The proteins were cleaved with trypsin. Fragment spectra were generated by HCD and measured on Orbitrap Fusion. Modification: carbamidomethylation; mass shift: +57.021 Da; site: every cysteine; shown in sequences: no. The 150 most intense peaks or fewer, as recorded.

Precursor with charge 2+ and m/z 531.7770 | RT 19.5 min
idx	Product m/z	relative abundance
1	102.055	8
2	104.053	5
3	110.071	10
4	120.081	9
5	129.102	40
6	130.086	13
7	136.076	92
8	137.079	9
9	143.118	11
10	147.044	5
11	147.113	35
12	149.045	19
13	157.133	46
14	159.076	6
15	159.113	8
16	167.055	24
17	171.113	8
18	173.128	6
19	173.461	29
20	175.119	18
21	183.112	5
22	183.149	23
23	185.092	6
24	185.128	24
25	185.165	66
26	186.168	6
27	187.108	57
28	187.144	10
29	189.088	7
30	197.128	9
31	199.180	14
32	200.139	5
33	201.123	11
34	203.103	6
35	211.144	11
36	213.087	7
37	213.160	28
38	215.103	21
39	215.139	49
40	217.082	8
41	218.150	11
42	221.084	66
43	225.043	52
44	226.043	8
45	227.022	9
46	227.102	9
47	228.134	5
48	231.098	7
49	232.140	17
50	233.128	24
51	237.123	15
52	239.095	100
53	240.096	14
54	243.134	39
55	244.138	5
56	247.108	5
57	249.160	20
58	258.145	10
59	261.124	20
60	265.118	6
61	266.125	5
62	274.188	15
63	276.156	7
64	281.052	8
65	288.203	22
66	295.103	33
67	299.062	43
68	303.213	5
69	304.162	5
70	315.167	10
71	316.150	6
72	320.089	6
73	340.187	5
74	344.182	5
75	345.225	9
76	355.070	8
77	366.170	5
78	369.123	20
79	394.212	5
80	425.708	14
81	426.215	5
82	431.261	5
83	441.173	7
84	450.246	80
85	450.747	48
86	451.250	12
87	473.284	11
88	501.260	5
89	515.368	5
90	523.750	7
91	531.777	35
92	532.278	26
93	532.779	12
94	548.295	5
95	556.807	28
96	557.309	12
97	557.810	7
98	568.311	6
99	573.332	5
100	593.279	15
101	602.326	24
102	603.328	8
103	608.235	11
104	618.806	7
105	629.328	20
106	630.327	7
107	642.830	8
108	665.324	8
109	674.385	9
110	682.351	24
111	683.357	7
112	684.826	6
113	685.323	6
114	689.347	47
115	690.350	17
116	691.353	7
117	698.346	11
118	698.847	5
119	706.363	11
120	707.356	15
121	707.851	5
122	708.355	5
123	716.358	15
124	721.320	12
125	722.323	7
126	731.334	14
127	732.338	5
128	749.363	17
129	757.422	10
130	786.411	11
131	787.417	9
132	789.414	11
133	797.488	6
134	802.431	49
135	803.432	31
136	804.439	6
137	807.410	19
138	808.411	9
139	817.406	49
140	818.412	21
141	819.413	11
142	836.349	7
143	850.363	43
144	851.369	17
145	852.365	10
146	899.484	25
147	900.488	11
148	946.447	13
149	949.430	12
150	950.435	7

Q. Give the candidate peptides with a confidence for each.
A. YPIEENVAK
Confidence in the match: 98%

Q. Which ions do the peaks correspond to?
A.
- 102.055: imm. E
- 129.102: y1-H2O
- 130.086: y1-NH3
- 136.076: imm. Y
- 137.079: imm. Y 13C
- 147.113: y1
- 200.139: y2-H2O
- 201.123: y2-NH3
- 218.150: y2
- 233.128: a2
- 261.124: b2
- 340.187: internal-PIE
- 431.261: y4
- 450.246: y8(2+)
- 450.747: y8(2+) 13C
- 451.250: y8(2+) 13C2
- 531.777: precursor(2+)
- 532.278: precursor(2+) 13C
- 532.779: precursor(2+) 13C2
- 689.347: y6
- 690.350: y6 13C
- 691.353: y6 13C2
- 802.431: y7
- 803.432: y7 13C
- 804.439: y7 13C2
- 899.484: y8
- 900.488: y8 13C

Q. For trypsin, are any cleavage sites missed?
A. No missed sites.

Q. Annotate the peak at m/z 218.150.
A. m/z 218.150 is y2: the last 2 residues (AK), charge 1+.

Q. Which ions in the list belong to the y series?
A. y1, y2, y4, y6, y7 and y8.

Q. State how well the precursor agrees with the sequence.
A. The theoretical m/z is 531.7769, which gives an error of +0.1 ppm.